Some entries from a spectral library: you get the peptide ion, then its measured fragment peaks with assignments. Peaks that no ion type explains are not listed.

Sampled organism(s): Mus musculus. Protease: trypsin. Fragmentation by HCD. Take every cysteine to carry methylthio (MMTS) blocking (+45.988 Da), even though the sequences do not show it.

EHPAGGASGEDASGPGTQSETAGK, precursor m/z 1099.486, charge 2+
204.134	28	y2
239.113	6	a2
249.099	43	b2-H2O
267.109	85	b2
275.172	24	y3
354.178	21	int. PAGGA
364.162	15	b3
376.219	34	y4
417.188	8	b4-H2O
435.200	8	b4
441.209	6	int. PAGGAS
492.225	5	b5
505.261	7	y5
592.295	36	y6
620.280	9	b7
707.319	5	b8
720.356	18	y7
821.399	8	y8
878.420	5	y9
882.385	5	y20 2+
957.431	21	y22-H2O 2+
966.430	100	y22 2+
975.472	44	y10
990.390	9	b11-H2O
1008.405	6	b11
1032.496	60	y11
1034.972	11	y23 2+
1079.440	9	b12
1090.477	30	precursor-H2O 2+
1101.517	6	y12-H2O
1119.523	28	y12
1148.461	16	b13-H2O
1166.468	7	b13
1190.564	41	y13
1223.491	17	b14
1305.596	16	y14
1359.572	8	b16-H2O
1491.664	20	y16
1560.668	6	y17-H2O
1578.689	29	y17
1649.722	9	y18
1706.750	9	y19
1763.775	22	y20
1834.812	6	y21
1913.847	8	y22-H2O
1931.846	39	y22
ID confidence: confident

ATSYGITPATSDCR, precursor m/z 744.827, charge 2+
136.076	18	Imm-Y
145.097	6	a2
155.081	19	b2-H2O
173.092	11	b2
175.119	13	y1
242.113	19	b3-H2O
308.124	10	int. SYG
324.116	24	y2
357.177	6	int. PATS
462.198	5	b5-H2O
795.312	100	y7
896.360	79	y8
1009.441	19	y9
1066.463	56	y10
1229.531	11	y11
1316.552	10	y12
ID confidence: confident

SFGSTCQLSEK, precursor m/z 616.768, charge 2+
86.097	12	Imm-L/I
101.071	9	Imm-Q
102.055	4	Imm-E
120.081	21	Imm-F
129.102	8	y1-H2O
130.086	5	y1-NH3
145.060	1	int. GS
147.113	9	y1
173.128	3	int. LS-CO
201.123	2	int. LS
207.113	100	a2
217.097	2	b2-H2O
235.107	51	b2
258.144	4	y2-H2O
274.119	1	b3-H2O
276.155	5	y2
292.128	6	b3
363.187	8	y3
476.271	7	y4
490.712	1	y9-H2O 2+
604.330	2	y5
753.327	8	y6
854.373	8	y7
941.407	7	y8
980.419	3	y9-H2O
998.428	38	y9
ID confidence: confident

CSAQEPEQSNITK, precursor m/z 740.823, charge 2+
122.009	2	a1
129.102	3	y1-H2O
130.086	2	y1-NH3
131.081	2	int. SA-CO
147.113	4	y1
159.076	3	int. SA
200.103	18	int. AQ
209.041	6	a2
219.026	13	b2-H2O
227.102	3	int. EP
230.113	2	int. QE-CO
237.036	12	b2
240.098	3	int. QE-H2O
248.160	9	y2
258.108	12	int. QE
287.135	3	int. SAQ
290.062	17	b3-H2O
308.074	4	b3
329.145	6	int. AQE
355.161	6	int. QEP
361.244	2	y3
408.137	2	a4
416.178	2	int. SAQE
418.121	1	b4-H2O
419.105	2	b4-NH3
436.132	9	b4
442.193	1	int. PEQS
458.740	11	y8 2+
475.288	4	y4
537.177	2	a5
547.163	3	b5-H2O
556.235	4	int. PEQSN
562.320	9	y5
565.175	9	b5
578.284	5	y10-H2O 2+
669.319	8	int. PEQSNI
672.368	1	y6-H2O
673.350	2	y6-NH3
690.378	6	y6
819.421	4	y7
898.469	3	y8-H2O
899.450	5	y8-NH3
916.474	100	y8
1027.504	8	y9-H2O
1045.515	19	y9
1156.548	6	y10-NH3
1173.576	3	y10
1244.610	2	y11
ID confidence: confident